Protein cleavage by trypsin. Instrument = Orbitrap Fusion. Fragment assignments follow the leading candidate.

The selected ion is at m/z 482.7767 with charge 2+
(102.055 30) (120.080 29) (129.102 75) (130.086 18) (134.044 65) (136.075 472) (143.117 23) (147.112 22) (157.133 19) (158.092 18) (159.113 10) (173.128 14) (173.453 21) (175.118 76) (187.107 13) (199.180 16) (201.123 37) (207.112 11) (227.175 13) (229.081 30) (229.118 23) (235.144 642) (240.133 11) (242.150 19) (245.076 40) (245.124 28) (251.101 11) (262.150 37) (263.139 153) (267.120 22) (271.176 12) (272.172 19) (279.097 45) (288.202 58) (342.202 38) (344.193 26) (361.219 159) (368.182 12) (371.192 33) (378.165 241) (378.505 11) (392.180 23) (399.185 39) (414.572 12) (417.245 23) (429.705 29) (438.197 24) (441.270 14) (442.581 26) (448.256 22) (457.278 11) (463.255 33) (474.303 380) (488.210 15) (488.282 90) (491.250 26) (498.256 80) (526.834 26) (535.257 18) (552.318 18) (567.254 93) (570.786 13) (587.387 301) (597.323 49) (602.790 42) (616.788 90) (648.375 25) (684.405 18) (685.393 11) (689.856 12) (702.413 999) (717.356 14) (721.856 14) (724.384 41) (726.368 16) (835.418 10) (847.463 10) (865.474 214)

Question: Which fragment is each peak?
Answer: 702.413 [y6], 235.144 [a2], 136.075 [Y immonium], 474.303 [y4], 587.387 [y5], 378.165 [b3], 865.474 [y7], 361.219 [y3], 263.139 [b2], 175.118 [y1], 279.097 [int. YD], 342.202 [int. DII], 201.123 [int. DI-CO], 262.150 [y2], 463.255 [a4], 344.193 [y3-NH3], 491.250 [b4], 392.180 [int. YDI], 229.118 [int. DI], 684.405 [y6-H2O], 158.092 [y1-NH3], 199.180 [int. II-CO], 441.270 [int. DIIV], 227.175 [int. II], 187.107 [int. VS], 457.278 [y4-NH3], 685.393 [b6-H2O], 251.101 [int. YD-CO], 159.113 [int. VS-CO], 847.463 [y7-H2O]

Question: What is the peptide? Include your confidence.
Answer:
1. VYDIIVSR	very high

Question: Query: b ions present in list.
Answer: b2, b3 and b4.

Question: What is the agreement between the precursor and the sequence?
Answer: The error is -0.1 ppm relative to the theoretical m/z of 482.7767.

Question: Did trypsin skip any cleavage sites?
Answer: No missed cleavages.

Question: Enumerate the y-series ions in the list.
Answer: y1, y2, y3, y4, y5, y6 and y7.